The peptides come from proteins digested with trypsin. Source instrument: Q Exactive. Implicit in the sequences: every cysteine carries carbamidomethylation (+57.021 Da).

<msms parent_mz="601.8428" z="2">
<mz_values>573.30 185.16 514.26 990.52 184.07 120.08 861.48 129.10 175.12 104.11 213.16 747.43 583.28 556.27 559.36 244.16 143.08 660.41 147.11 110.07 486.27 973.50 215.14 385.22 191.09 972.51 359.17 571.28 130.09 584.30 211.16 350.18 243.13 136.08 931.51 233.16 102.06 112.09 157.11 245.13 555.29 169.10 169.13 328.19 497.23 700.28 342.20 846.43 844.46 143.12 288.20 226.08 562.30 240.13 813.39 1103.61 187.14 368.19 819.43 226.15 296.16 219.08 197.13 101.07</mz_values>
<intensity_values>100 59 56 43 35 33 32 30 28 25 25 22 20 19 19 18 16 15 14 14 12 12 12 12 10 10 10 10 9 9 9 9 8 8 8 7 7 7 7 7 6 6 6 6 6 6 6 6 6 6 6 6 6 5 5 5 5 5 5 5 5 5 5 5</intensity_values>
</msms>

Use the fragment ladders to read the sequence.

For the precursor at m/z 601.8428 in charge state 2+, the neutral mass is 1201.671 Da.

From the C-terminus, the y series, with water plus one proton (19.018) as its origin:
y1 175.12: +156.10 = R
y2 288.20: +113.08 = L/I
y? 559.36: +271.16 = a stretch of undetermined residues
y? 660.41: +101.05 = T
y? 747.43: +87.02 = S
y? 861.48: +114.05 = N
y? 990.52: +129.04 = E
y? 1103.61: +113.09 = L/I
MH+ - last y ion: 99.07 = V

b series, N-terminal residue first, counted from a proton (1.007):
b2 213.16: +212.15 = tentatively L/I + V, order unknown
b3 342.20: +129.04 = E

Partial sequence: VLENST<271.16>LR. Any L could be I.

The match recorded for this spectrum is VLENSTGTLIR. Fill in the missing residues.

The gap of 271.16 is GTL, calculated 271.153.
Peptide mass: 1201.667 Da (calculated).

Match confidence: near certain, 99%
Peak annotations:
a2: 185.16
y9: 990.52
y8: 861.48
y1: 175.12
b2: 213.16
y7: 747.43
y5: 559.36
y6: 660.41
y9-NH3: 973.50
y9-H2O: 972.51
imm(E): 102.06
imm(R-NH3): 112.09
y1-H2O: 157.11
b3: 342.20
y8-NH3: 844.46
y2: 288.20
y10: 1103.61